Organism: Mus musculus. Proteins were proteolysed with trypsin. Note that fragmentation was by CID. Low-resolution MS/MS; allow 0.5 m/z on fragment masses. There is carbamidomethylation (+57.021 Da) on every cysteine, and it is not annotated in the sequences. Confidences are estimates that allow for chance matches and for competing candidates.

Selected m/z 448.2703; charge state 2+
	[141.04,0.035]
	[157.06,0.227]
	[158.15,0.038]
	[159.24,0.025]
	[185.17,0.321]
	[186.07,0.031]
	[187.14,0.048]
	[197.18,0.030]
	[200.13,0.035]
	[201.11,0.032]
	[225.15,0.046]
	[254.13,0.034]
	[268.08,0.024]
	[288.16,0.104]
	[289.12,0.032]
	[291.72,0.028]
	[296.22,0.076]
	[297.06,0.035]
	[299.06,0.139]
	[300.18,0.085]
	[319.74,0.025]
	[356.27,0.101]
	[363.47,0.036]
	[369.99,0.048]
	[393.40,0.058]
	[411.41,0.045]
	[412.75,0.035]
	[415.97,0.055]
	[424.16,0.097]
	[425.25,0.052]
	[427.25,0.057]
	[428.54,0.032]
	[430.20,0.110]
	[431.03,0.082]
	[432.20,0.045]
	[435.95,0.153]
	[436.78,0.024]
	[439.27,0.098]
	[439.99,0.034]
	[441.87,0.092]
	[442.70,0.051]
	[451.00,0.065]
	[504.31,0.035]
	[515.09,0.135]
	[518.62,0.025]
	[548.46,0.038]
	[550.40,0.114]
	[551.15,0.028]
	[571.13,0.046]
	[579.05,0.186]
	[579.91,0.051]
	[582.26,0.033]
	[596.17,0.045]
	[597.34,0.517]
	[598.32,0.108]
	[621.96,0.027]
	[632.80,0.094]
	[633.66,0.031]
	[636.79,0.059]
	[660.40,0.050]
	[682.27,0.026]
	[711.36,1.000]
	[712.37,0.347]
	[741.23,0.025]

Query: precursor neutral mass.
A neutral mass of 894.526 Da follows from (m/z − 1.00728) × 2.

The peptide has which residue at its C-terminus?
Lysine (K)

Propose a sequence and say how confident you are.
ALNPTVFK[Label:13C(6)] - 90%

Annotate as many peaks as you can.
157.06 → a2+
185.17 → b2+
299.06 → b3+
300.18 → y2+
356.27 → y6++
439.27 → prec-H2O++
597.34 → y5+
598.32 → y5+ M+1
711.36 → y6+
712.37 → y6+ M+1